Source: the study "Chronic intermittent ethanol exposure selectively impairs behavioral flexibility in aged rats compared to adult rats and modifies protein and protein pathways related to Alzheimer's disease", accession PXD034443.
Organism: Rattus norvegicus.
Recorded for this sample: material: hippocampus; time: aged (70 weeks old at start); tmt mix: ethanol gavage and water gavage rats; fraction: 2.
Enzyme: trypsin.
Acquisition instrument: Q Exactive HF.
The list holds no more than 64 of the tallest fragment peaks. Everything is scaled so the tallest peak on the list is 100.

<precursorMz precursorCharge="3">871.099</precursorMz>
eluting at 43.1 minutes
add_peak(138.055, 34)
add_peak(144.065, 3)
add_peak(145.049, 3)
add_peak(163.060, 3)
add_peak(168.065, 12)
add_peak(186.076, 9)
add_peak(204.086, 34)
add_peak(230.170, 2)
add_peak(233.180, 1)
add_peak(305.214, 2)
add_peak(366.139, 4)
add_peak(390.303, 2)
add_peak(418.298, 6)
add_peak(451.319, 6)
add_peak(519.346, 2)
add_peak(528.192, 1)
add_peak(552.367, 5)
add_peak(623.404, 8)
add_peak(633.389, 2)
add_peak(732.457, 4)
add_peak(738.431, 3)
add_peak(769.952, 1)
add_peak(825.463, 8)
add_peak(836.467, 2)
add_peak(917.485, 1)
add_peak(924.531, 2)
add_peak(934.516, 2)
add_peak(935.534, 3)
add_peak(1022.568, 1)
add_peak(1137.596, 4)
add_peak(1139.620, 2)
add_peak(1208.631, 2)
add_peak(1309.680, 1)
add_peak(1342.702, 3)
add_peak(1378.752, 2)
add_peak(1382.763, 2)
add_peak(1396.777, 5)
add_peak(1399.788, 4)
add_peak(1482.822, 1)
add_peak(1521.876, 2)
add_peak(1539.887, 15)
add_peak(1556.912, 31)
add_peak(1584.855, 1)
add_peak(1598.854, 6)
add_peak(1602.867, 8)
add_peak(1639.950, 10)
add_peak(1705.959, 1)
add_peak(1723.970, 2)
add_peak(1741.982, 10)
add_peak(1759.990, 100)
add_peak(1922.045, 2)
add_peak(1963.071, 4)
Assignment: [TMTpro]-ITN[Glycan:HexNAc2Hex4]VSDATK[TMTpro]
Conf.: strong
Mods: a TMTpro tag on the N-terminus, an N-glycan of composition HexNAc2Hex4 on N3 and a TMTpro tag on K9
Elemental formula: C95[13C]14H185N15[15N]4O52
Calculated mass: 2610.2767 Da
Share of listed intensity explained: 75%
Bonds covered: 8 of 8
Residues the ladder does not order: none
Annotated peaks:
Y1: 1759.990
oxonium HexNAc fragment: 138.055
oxonium HexNAc: 204.086
Y0: 1556.912
oxonium HexNAc-2H2O: 168.065
oxonium HexNAc-H2O: 186.076
y(5): 825.463
y(3): 623.404
b(1): 418.298
y(1): 451.319
y(2): 552.367
Y2: 1963.071
oxonium HexHexNAc: 366.139
b(4): 732.457
y(4): 738.431
oxonium HexNAc fragment: 144.065
b(3): 633.389
b(2): 519.346
b(6): 934.516
a(1): 390.303
y(6): 924.531
intact tag: 305.214
y(8): 1139.620
b(6)-17: 917.485
oxonium Hex2HexNAc: 528.192